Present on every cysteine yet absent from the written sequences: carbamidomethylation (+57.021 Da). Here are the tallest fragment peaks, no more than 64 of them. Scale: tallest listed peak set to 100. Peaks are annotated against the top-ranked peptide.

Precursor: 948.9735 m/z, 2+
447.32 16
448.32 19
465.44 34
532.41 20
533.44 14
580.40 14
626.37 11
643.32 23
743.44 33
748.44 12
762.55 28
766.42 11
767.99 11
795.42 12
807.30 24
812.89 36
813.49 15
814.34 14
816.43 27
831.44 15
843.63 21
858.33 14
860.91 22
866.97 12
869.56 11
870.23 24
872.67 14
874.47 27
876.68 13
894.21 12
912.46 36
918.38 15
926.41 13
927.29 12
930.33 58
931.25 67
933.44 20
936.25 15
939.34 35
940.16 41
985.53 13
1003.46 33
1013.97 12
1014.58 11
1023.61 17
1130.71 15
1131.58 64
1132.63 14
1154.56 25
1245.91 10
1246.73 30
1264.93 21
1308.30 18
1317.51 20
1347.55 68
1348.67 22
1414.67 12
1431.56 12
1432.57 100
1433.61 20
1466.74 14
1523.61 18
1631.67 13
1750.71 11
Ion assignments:
| m/z | ion |
|---|---|
| 447.32 | y4-H2O |
| 448.32 | y4-NH3 |
| 465.44 | y4 |
| 580.40 | y5 |
| 743.44 | y6 |
| 762.55 | y13²⁺ |
| 812.89 | y14²⁺ |
| 816.43 | b15²⁺ |
| 870.23 | y15²⁺ |
| 874.47 | y7 |
| 940.16 | prec-H2O²⁺ |
| 1003.46 | y8 |
| 1023.61 | b10 |
| 1154.56 | b11 |
| 1317.51 | b12 |
| 1414.67 | b13-H2O |
| 1432.57 | b13 |
| 1433.61 | b13 iso1 |
| 1466.74 | y12 |
| 1631.67 | b15 |
Best match: SANTGLTDK[Label:13C(6)]EMYDQALK[Label:13C(6)]
Chance of being right: 99%
Other contenders: nothing close
Mods: a heavy SILAC label on K9 and a heavy SILAC label on K17
Elemental formula: C67[13C]12H129N21O30S
Matched intensity: 38%
Bond coverage: 10 of 16
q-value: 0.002
Protein: Meiotic sister-chromatid recombination protein 3 (MSC3, Q05812)
Observed mass: 1895.932 Da
Order taken from the database: S1-A2, L6-K9, Q14-A15, L16-K17

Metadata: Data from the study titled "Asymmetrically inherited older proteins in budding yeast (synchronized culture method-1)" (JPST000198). The material is from Saccharomyces cerevisiae. The proteins underwent trypsin digestion. What were the spectra measured on? LTQ Orbitrap. Expect fragment mass errors of up to 0.5 m/z.